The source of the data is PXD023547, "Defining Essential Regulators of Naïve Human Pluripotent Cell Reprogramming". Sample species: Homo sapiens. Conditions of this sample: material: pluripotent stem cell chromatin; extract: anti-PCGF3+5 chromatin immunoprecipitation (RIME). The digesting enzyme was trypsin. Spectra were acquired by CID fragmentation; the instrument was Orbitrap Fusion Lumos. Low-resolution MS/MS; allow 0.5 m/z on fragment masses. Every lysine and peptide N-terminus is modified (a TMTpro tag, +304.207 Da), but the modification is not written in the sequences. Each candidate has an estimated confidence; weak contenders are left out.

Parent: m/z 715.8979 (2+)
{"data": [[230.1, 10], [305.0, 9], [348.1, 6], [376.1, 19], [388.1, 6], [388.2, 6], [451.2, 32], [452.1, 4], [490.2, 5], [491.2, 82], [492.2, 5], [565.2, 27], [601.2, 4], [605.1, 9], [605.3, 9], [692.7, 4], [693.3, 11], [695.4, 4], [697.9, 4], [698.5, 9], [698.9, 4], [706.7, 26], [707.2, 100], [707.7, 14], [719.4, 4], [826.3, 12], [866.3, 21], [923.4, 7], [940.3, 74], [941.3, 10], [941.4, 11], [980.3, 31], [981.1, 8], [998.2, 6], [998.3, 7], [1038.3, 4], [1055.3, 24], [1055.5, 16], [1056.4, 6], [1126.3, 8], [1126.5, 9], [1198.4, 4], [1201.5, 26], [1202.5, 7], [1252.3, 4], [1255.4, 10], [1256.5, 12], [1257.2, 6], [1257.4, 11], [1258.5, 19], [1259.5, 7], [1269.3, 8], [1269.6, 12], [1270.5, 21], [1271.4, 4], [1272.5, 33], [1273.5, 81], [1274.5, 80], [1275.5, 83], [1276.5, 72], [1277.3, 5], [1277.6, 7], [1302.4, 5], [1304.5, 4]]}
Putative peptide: ADNNFNK
Confidence: probable
Other contenders: none
Molecular formula: C50[13C]14H101N13[15N]4O19; Monoisotopic mass: 1429.7811 Da; Precursor error: +0.1 ppm; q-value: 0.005; Source protein: Immunoglobulin G-binding protein A (spa, P38507); Position in protein: 154-160; Observed mass: 1429.781 Da
Interpreted peaks: 348.1 is a1, 376.1 is b1, 451.2 is y1, 452.1 is y1 iso1, 491.2 is b2, 492.2 is b2 iso1, 565.2 is y2, 605.3 is b3, 695.4 is y3-NH3, 707.2 is p-H2O²⁺, 719.4 is b4, 826.3 is y4, 866.3 is b5, 923.4 is y5-NH3, 940.3 is y5, 941.3 is y5 iso1, 980.3 is b6, 981.1 is b6 iso1, 1038.3 is y6-NH3, 1055.3 is y6